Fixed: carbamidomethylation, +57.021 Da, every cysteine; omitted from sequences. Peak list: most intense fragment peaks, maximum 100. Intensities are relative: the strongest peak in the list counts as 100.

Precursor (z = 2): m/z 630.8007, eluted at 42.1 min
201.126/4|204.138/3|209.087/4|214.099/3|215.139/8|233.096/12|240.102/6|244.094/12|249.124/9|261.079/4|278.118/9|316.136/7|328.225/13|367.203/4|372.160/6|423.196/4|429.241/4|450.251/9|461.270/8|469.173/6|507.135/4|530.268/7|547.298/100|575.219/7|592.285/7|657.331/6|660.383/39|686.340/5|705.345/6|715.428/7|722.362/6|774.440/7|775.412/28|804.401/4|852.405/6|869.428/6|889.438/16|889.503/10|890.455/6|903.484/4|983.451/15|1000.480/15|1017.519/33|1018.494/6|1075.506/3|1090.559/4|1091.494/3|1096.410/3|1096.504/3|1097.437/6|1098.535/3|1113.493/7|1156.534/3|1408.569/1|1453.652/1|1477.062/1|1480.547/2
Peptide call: DQQNDLPAGFR (confidence 99%)
Mods: none; Formula: C53H81N17O19; Intensity explained: 50%; Cleavages seen: 6 of 10; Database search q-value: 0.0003; Measured neutral mass: 1259.587 Da
What each peak is: 244.094 -> b2 | 450.251 -> y4 | 469.173 -> b4-NH3 | 530.268 -> y5-NH3 | 547.298 -> y5 | 660.383 -> y6 | 775.412 -> y7 | 889.438 -> y8 | 1000.480 -> y9-NH3 | 1017.519 -> y9

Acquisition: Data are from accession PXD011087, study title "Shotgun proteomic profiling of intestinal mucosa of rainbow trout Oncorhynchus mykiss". Species of origin: Oncorhynchus mykiss. The proteins underwent trypsin digestion. Spectra from TripleTOF 5600.